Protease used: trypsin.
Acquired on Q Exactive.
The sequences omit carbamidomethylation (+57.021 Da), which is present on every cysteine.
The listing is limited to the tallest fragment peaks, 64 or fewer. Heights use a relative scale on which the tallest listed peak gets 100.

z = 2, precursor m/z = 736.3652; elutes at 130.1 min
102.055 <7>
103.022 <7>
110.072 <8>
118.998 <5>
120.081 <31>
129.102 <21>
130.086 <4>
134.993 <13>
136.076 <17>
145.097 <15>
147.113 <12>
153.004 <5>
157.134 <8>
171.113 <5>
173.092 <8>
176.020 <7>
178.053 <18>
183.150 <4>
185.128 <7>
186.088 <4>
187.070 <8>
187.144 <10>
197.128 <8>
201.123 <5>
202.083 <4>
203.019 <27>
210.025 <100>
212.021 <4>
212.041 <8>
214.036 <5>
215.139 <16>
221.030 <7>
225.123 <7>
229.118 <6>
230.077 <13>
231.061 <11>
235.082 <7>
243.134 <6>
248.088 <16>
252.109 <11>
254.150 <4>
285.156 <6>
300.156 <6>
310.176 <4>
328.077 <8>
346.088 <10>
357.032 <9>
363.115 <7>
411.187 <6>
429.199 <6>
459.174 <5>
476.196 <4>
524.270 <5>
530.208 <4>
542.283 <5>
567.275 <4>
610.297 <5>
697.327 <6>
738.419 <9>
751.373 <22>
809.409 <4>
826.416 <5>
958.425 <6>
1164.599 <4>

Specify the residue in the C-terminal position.
Aspartate [D].

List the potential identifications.
* EIEGIGQVVALDND, probability 0.99

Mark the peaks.
248.088 → y2
363.115 → y3
476.196 → y4
243.134 → b2
429.199 → b4
542.283 → b5
230.077 → y2-18
231.061 → y2-17
346.088 → y3-17
459.174 → y4-17
530.208 → y5-17
225.123 → b2-18
411.187 → b4-18
524.270 → b5-18
809.409 → b8-17
102.055 → a1
215.139 → a2
285.156 → internal GQV
300.156 → internal IEG

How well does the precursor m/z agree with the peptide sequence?
Theory gives m/z 736.3674; the error is then -3.0 ppm.

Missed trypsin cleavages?
Zero missed sites.

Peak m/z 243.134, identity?
m/z 243.134 corresponds to b2, i.e. the first 2 residues (EI), charge 1+.